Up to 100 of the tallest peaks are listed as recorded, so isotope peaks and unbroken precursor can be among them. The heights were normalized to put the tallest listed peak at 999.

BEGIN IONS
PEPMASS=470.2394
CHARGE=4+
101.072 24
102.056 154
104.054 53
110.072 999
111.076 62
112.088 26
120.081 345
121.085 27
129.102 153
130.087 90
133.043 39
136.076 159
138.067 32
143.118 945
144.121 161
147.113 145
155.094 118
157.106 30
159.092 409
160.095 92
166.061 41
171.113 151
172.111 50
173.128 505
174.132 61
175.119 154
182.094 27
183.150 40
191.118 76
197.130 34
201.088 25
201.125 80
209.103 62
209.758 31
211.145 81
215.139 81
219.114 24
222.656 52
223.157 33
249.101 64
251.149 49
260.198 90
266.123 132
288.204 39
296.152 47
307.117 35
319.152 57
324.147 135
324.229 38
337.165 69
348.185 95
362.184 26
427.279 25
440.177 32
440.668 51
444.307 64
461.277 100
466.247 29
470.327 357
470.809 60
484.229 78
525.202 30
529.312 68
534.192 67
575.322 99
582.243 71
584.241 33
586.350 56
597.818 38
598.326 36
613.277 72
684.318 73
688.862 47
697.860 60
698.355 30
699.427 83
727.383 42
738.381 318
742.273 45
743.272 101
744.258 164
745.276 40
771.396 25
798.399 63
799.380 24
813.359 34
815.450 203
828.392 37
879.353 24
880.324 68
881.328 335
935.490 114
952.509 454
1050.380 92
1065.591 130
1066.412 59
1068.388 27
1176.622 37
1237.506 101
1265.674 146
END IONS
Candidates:
1. HQAFEAELHANADRIR	0.99
Modifications: none
Monoisotopic mass: 1876.9292 Da
Mass error: -0.4 ppm
Share of listed intensity explained: 36%
Cleavages seen: 11 of 15
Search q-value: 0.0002
Neutral mass: 1876.928 Da
Residues whose order the peaks leave open: H1-Q2, A10-D13
Fragment annotation:
101.072	imm(Q)
102.056	imm(E)
110.072	imm(H)
111.076	imm(H) M+1
112.088	imm(R-17)
120.081	imm(F)
121.085	imm(F) M+1
175.119	y1
222.656	y3^2
223.157	y3^2 M+1
249.101	b2-17
266.123	b2
288.204	y2
319.152	b3-18
337.165	b3
427.279	y3-17
444.307	y3
484.229	b4
597.818	y10^2
613.277	b5
684.318	b6
688.862	y12-18^2
697.860	y12^2
727.383	y6-17
771.396	y13^2
798.399	y14-17^2
813.359	b7
815.450	y7
935.490	y8-17
952.509	y8
1065.591	y9
1176.622	y10-18
1265.674	y11

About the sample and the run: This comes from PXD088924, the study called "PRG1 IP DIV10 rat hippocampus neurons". The sample under study is from Rattus norvegicus. Sample details: material: primary hippocampal neurons, immunoprecipitate; time: 10 days in vitro. The peptides result from digestion with trypsin. Recorded on Q Exactive HF-X. Peaks come from MaxQuant's processed lists, in which most multiply charged fragments are given as 1+.